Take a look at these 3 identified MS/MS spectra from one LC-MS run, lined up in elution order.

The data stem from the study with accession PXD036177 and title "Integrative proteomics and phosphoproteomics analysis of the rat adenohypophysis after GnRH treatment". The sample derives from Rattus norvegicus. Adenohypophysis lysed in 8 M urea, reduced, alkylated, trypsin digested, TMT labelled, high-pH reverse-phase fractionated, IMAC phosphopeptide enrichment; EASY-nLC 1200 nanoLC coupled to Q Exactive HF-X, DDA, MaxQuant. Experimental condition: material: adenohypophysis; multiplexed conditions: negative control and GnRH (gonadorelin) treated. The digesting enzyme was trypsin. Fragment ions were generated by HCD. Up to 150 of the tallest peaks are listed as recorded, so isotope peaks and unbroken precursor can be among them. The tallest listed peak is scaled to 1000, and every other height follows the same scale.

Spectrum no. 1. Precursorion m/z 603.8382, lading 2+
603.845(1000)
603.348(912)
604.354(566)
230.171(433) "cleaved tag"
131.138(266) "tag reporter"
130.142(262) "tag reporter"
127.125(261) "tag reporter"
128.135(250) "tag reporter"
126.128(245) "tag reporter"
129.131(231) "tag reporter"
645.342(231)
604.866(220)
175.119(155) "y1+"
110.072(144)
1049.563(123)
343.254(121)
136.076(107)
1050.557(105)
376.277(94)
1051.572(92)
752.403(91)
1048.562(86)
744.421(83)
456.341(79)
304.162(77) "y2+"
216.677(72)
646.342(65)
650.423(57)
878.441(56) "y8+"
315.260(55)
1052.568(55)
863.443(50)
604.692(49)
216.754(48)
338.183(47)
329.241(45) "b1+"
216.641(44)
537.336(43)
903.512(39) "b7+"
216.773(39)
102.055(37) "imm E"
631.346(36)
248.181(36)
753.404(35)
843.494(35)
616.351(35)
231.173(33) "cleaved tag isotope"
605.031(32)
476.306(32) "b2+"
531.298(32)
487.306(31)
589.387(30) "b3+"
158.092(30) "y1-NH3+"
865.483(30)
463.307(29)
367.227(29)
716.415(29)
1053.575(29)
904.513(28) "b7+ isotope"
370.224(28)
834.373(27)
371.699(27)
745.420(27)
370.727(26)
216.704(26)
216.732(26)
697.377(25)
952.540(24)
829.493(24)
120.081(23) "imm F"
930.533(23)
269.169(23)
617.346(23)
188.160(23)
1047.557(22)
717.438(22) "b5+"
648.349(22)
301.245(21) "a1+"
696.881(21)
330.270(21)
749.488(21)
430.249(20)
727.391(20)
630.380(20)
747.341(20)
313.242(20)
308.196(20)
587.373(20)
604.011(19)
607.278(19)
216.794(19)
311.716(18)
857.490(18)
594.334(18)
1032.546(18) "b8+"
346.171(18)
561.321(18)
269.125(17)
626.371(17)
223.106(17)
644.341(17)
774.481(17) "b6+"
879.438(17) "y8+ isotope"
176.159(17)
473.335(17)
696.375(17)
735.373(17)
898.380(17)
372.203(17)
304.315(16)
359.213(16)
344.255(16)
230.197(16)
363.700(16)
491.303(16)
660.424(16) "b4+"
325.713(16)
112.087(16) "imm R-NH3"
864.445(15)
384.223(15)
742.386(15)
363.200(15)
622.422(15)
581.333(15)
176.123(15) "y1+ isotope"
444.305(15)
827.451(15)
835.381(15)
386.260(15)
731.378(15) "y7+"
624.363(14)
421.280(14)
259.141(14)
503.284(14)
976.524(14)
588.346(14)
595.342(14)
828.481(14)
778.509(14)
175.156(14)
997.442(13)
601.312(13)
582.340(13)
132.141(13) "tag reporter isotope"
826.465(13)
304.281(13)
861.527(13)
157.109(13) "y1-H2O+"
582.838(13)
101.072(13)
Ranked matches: {"(tmt)-VFIAGGEER": "probable, 90%"}
Modified residues: a TMT 6/10/11-plex tag on the N-terminus; Monoisotopic mass: 1205.6607 Da; Bond coverage: 8 of 8

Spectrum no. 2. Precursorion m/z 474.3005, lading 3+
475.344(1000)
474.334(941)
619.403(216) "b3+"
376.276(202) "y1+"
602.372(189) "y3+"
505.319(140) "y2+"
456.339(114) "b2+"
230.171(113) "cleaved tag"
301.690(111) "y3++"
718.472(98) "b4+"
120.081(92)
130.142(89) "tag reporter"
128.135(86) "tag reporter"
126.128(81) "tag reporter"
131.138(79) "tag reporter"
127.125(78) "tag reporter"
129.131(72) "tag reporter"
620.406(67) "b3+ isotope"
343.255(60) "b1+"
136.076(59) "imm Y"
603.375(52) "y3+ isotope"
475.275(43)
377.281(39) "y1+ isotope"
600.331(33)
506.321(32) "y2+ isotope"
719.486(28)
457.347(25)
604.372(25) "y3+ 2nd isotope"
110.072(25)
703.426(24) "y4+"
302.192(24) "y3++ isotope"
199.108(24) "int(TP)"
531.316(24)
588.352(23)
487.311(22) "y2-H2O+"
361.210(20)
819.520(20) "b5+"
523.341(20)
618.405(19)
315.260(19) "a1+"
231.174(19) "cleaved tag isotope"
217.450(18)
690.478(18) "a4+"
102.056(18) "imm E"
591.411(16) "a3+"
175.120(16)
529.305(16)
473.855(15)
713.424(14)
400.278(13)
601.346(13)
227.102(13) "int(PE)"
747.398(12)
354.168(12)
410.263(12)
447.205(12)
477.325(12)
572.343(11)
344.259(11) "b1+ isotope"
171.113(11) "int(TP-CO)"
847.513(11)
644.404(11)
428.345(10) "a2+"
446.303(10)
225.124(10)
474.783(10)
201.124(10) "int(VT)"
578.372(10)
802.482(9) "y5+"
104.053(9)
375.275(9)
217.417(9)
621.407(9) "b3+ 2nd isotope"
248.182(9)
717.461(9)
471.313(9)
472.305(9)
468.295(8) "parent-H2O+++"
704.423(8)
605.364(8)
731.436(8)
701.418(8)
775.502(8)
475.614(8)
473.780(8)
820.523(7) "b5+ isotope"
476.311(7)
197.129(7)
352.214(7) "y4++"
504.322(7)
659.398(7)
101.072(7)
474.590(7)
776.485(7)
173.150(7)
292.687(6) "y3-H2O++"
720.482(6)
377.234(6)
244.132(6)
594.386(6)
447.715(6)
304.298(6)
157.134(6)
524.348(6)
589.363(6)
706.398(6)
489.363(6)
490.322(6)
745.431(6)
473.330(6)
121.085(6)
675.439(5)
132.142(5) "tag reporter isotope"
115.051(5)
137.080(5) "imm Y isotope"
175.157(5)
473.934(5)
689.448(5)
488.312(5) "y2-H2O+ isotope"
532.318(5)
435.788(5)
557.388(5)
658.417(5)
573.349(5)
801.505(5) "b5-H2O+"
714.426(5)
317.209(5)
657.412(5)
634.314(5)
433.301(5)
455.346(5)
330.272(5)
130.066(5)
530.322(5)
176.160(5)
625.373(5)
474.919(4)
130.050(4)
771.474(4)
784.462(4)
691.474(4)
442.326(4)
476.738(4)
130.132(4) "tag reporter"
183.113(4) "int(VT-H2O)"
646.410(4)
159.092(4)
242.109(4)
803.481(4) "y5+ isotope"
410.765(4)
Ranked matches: {"(tmt)-LIYVTPEK(tmt)": "probable, 90%", "(tmt)-LLYVTPEK(tmt)": "outside chance, 10%"}
I/L variants: identical fragment masses.
Modified residues: a TMT 6/10/11-plex tag on the N-terminus and a TMT 6/10/11-plex tag on K8; Monoisotopic mass: 1419.8743 Da; Bond coverage: 7 of 7

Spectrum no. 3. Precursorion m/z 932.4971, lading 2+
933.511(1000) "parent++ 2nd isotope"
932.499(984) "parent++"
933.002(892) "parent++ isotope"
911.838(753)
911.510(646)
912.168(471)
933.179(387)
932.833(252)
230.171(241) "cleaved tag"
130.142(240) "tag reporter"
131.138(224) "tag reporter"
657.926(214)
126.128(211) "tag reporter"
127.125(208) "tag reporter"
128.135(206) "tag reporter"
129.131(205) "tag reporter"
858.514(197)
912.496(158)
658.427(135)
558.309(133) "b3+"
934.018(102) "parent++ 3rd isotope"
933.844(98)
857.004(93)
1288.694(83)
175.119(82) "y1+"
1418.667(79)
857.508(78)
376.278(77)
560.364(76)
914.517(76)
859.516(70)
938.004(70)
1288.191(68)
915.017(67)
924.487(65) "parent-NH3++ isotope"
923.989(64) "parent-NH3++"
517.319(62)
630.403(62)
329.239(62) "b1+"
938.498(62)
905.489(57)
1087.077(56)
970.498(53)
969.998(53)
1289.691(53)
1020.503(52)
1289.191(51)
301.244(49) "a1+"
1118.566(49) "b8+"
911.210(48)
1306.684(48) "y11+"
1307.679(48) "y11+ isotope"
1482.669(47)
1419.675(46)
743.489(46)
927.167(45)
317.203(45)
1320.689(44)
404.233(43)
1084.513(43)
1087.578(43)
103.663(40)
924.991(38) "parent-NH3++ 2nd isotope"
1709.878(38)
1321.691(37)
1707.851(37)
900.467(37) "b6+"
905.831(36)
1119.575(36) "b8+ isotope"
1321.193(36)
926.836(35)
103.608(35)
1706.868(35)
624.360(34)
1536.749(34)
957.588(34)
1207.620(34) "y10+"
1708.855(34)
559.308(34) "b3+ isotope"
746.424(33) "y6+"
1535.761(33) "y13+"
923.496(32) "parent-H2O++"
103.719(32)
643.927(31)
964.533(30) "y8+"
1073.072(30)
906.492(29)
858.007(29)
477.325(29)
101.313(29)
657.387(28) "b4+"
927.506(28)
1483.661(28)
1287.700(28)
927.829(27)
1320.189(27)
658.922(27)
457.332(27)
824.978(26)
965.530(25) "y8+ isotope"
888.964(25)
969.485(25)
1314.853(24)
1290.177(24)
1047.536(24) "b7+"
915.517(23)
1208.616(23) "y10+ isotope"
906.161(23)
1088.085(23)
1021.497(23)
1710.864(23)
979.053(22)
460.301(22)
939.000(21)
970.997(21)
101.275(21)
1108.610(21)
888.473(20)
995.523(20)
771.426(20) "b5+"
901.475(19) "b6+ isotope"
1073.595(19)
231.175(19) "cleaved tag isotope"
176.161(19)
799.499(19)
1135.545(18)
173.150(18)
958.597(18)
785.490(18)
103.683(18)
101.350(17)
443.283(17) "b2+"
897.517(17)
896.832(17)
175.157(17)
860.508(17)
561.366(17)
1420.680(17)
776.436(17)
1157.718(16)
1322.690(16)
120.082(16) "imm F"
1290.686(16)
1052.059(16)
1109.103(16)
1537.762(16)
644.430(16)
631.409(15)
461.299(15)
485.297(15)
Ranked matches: {"(tmt)-VNDVNEFAPVFVER": "probable, 90%"}
Modified residues: a TMT 6/10/11-plex tag on the N-terminus; Monoisotopic mass: 1862.9730 Da; Bond coverage: 9 of 13; Protein: Calsyntenin-3 (Clstn3, Q8R553)
Probable second peptide in the scan: (tmt)-SSILLDVK(tmt)PWDDETDM(ox)TK(tmt) (3+), giving y1+ at 376.278 | b2+ at 404.233 | y2+ at 477.325 | b3+ at 517.319 | y3+ at 624.360 | b4+ at 630.403 | b5+ at 743.489 | b6+ at 858.514 | b7+ at 957.588 | y6+ at 969.485 | y7+ at 1084.513 | b8+ at 1314.853 | y10+ at 1482.669